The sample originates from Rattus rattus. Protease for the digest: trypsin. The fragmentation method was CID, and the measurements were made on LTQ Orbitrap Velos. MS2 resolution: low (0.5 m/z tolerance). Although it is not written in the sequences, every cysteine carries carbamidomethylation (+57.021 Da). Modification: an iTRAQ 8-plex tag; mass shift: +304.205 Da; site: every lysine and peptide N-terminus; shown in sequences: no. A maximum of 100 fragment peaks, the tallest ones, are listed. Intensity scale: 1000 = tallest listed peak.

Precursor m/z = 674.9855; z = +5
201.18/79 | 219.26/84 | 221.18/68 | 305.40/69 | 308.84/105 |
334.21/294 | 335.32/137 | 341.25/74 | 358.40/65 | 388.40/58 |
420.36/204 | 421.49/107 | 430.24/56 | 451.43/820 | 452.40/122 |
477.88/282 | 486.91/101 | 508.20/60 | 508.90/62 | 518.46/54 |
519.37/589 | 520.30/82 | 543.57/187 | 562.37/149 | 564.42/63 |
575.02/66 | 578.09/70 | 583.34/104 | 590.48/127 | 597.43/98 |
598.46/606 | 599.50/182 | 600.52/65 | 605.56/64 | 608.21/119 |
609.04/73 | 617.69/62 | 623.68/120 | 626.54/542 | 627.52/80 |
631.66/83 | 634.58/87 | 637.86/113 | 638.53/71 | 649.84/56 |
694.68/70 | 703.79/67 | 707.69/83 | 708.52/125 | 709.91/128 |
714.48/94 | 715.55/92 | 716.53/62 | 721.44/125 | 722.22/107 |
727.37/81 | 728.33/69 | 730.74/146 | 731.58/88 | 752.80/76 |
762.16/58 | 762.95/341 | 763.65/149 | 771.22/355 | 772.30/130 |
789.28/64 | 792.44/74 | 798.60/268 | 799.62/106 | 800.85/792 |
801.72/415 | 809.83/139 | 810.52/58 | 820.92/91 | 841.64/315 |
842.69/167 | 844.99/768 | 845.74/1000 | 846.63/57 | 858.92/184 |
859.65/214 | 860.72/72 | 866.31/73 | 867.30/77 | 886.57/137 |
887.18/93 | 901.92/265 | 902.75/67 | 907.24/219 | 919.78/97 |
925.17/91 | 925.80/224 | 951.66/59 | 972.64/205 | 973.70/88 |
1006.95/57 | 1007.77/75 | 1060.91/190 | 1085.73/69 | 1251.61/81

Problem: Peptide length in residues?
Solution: Its length is 22 residues.

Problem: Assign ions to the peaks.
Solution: 451.43 -> y1 +K, 598.46 -> y2 +F, 798.60 -> y4 +EA, 578.09 -> y7²⁺ +QDI, 626.54 -> y8²⁺ +P, 907.24 -> y10²⁺ +EK, 762.95 -> y14³⁺, 800.85 -> y15³⁺ +I, 886.57 -> y18³⁺ +GSI, 420.36 -> b1 +D, 519.37 -> b2 +V, 859.65 -> b6, 972.64 -> b7 +I, 1085.73 -> b8 +I, 730.74 -> b11²⁺ +CIT, 1060.91 -> b14²⁺ +VEK, 841.64 -> b6-H2O, 771.22 -> b12-H2O²⁺, 452.40 -> y1 13C, 520.30 -> b2 13C, 599.50 -> y2 13C, 799.62 -> y4 13C, 842.69 -> b6-H2O 13C, 860.72 -> b6 13C, 973.70 -> b7 13C

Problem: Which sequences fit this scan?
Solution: DVPVGSIICITVEKPQDIEAFK (very high, 99%)

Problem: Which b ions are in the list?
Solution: b1, b2, b6, b7, b8, b11 and b14.

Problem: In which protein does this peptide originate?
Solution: Dihydrolipoyllysine-residue acetyltransferase component of pyruvate dehydrogenase complex, mitochondrial (Dlat, P08461, Rattus norvegicus), residues 147 to 168.